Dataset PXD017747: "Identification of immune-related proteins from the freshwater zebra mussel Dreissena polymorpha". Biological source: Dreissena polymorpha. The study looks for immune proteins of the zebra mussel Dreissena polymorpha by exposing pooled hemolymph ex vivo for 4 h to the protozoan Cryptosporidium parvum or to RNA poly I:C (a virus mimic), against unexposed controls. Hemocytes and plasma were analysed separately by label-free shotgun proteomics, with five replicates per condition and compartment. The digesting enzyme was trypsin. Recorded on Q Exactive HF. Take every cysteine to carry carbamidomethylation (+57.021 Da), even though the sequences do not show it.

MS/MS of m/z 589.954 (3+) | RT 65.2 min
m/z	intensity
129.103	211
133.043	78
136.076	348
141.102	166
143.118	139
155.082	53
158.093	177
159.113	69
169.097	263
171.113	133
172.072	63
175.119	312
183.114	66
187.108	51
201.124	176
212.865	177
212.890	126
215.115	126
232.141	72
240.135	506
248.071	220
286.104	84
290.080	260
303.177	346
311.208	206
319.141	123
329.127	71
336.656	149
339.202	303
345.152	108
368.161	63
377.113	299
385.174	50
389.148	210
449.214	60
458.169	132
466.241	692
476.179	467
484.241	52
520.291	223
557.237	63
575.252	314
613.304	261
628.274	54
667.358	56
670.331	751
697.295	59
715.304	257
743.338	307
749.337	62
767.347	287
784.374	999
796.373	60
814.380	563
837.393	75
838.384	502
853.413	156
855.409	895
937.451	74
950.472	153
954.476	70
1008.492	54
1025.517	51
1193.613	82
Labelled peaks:
y1 +R 175.119
y2 +G 232.141
y3 +A 303.177
y4 +Y 466.241
y5 +F 613.304
y6 +G 670.331
y7 +N 784.374
y8 +A 855.409
y9 +V 954.476
y10 +A 1025.517
y12 +PA 1193.613
b2 +VS 187.108
b4 +CE 476.179
b5 +V 575.252
b7 +PA 743.338
b8 +A 814.380
y1-NH3 158.093
y2-NH3 215.115
y4-NH3 449.214
y7-NH3 767.347
y8-NH3 838.384
y9-NH3 937.451
y10-NH3 1008.492
b2-H2O 169.097
b3-H2O 329.127
b4-H2O 458.169
b5-H2O 557.237
b8-H2O 796.373
a2 159.113
a3 319.141
AV-CO internal 143.118
AV internal 171.113
NG internal 172.072
PAA internal 240.135
SC internal 248.071
CE internal 290.080
VPAA internal 339.202
GFY internal 368.161
SCE internal 377.113
CEV internal 389.148
C(cam) immonium 133.043
Y immonium 136.076
Match: VSCEVPAAVANGFYAGR
Confidence: 0.99
Mods: only the fixed ones
Calculated mass: 1766.8410 Da
Intensity explained: 80%
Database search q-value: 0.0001
Protein match: Sushi, von Willebrand factor type A, EGF and pentraxin domain-containing protein 1 (DPMN_082738, A0A9D3Y9T2)
Protein's organism: Dreissena polymorpha